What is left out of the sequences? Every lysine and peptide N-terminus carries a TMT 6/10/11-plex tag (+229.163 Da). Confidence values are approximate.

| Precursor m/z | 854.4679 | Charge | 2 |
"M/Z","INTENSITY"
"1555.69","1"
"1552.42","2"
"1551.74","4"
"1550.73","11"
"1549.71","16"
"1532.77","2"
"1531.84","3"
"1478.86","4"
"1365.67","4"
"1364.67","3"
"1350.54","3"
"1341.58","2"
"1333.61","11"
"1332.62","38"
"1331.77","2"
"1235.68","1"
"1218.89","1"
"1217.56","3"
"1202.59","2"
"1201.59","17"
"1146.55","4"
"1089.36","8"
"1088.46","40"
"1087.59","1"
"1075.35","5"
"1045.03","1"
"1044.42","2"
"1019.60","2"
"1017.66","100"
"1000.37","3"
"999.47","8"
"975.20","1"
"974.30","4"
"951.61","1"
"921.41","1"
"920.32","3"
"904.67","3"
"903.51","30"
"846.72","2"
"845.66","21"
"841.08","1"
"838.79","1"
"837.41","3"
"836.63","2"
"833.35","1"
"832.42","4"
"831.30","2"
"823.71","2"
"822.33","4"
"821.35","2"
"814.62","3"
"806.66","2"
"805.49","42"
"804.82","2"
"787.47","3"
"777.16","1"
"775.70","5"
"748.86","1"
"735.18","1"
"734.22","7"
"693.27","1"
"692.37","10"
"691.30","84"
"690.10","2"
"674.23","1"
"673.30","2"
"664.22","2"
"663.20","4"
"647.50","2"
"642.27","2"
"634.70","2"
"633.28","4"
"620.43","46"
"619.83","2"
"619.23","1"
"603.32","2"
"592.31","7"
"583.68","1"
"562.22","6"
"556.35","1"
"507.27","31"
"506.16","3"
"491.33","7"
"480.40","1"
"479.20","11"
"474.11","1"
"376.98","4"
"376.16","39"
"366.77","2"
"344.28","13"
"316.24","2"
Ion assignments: 1017.66 y8, 691.30 b4, 620.43 b3, 805.49 y6, 1088.46 y9, 376.16 y1, 1332.62 b11, 507.27 b2, 903.51 b6, 845.66 precursor-18^2, 1201.59 y10, 344.28 b1, 1333.61 b11 M+1, 479.20 a2, 692.37 b4 M+1, 1089.36 y9 M+1, 999.47 y8-18, 592.31 a3, 491.33 y2, 734.22 y5, 562.22 y3, 1075.35 b8, 1146.55 b9, 633.28 y4, 974.30 b7, 376.98 y1 M+1, 920.32 y7, 1217.56 b10, 1364.67 y11, 787.47 y6-18, 904.67 b6 M+1, 1000.37 y8-18 M+1, 1202.59 y10 M+1, 806.66 y6 M+1, 921.41 y7 M+1, 735.18 y5 M+1, 975.20 b7 M+1
Candidate peptides:
1) NYLAPDATAADK, confident, 99%
Elemental formula: C70[13C]8H124N16[15N]2O24
Calculated monoisotopic mass: 1706.9245 Da
Error: -1.9 ppm
Explained intensity: 82%
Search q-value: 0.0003
Taxon: Homo sapiens
Order not fixed by the main ion series: none

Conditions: The sample was taken from Homo sapiens. Sample conditions: material: nuclear lysate; extract: streptavidin enrichment of biotin-tagged chromatin proteins. Proteolysis was carried out with trypsin. Note that the data were acquired on LTQ Orbitrap with CID fragmentation. Low-resolution MS/MS; allow 0.5 m/z on fragment masses.